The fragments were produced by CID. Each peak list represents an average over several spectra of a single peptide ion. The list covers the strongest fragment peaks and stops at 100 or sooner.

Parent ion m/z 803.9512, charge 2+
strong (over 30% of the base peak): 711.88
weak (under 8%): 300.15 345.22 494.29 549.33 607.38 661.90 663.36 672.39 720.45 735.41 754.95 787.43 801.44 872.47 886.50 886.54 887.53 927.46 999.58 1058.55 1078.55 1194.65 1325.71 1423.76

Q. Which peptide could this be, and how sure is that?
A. ALPPGLWAEVLDGLR (confidence 99%)

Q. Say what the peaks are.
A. 300.15 is int AEV, 345.22 is y3, 549.33 is b6, 663.36 is y12 2+, 672.39 is y6, 711.88 is y13 2+, 735.41 is b7, 801.44 is y7, 872.47 is y8, 1058.55 is y9, 1325.71 is y12

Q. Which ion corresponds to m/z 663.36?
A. m/z 663.36, ion y12 2+, the last 12 residues (PGLWAEVLDGLR), charge 2+.

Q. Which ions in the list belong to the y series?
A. y3, y6, y7, y8, y9, y12 and y13.

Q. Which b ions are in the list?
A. b6 and b7.